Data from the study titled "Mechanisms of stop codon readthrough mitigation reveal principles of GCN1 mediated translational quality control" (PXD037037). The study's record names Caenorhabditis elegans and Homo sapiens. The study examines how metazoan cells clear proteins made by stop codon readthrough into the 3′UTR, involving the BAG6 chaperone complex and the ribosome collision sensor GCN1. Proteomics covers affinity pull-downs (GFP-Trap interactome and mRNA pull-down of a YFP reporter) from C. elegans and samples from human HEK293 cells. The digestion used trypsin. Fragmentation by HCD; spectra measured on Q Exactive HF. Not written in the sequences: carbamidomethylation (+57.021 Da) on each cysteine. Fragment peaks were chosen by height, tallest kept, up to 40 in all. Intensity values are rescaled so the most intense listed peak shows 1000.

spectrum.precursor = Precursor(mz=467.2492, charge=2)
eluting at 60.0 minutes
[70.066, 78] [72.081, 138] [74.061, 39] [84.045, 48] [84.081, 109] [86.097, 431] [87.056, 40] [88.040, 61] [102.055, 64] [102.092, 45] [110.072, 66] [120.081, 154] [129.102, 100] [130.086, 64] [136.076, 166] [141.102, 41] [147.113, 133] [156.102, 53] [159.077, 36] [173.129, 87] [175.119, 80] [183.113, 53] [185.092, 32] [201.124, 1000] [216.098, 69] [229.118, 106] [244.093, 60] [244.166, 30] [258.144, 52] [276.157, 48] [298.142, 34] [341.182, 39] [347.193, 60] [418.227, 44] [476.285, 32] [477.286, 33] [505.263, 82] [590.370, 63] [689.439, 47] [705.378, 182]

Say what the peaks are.
84.045 is imm E-H2O, 84.081 is imm K-NH3, 86.097 is imm L/I, 88.040 is a1, 102.055 is imm E, 129.102 is y1-H2O, 130.086 is y1-NH3, 147.113 is y1, 159.077 is internal SA, 201.124 is a2, 229.118 is b2, 258.144 is y2-H2O, 276.157 is y2, 298.142 is b3-H2O, 347.193 is y3, 418.227 is y4, 505.263 is y5, 705.378 is y7

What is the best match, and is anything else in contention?
DISLSAAEK (near certain)

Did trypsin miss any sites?
There are none.

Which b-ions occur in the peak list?
b2.

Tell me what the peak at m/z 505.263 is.
m/z: 505.263 | Ion: y5 | Description: the last 5 residues (SAAEK), charge 1+

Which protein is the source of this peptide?
Protein PFC0760c-like (CELE_T12D8.9, G5EFT0, Caenorhabditis elegans), residues 1103 to 1111.